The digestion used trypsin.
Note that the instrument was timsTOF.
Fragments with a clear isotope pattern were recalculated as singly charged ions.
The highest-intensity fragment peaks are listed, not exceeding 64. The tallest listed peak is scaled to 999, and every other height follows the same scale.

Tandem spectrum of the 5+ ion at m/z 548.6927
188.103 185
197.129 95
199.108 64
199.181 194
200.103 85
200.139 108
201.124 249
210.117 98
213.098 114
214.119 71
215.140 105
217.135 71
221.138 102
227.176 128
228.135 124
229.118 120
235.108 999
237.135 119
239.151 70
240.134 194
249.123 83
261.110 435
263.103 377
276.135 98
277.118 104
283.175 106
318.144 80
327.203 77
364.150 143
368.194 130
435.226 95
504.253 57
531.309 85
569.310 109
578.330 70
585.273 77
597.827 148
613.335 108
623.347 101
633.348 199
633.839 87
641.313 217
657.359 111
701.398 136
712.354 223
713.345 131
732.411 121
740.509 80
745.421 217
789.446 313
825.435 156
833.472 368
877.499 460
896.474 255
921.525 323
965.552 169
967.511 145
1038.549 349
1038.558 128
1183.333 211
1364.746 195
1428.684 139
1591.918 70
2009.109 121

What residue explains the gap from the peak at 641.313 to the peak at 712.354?
A residue mass of 71.037, that of alanine (A), matches the observed gap of 71.041.

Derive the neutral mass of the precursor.
2738.427 Da, found by subtracting 1.00728 from the m/z and multiplying the difference by 5.

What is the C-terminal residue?
Residue: histidine (H).

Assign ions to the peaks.
ion	m/z
y1 +H(cam)	213.098
y3 +KY	504.253
y4 +H	641.313
y5 +A	712.354
y6 +L	825.435
y7 +A	896.474
y8 +A	967.511
y9 +A	1038.549
y10++ +V	569.310
y11++ +G	597.827
y12++ +A	633.348
y13 +V	1364.746
y14++ +V	732.411
y15 +K	1591.918
y15+++	531.309
y19	2009.109
b2 +DF	263.103
b3 +T	364.150
b6-H2O	585.273
a2	235.108
int. AAA	214.119
int. VAG	228.135
int. PAA	240.134
int. VVAG	327.203
int. PAAQ	368.194

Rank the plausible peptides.
DFTPAAQAAFQKVVAGVAAALAHKYH(cam)
Reliability: 0.85
Next best: none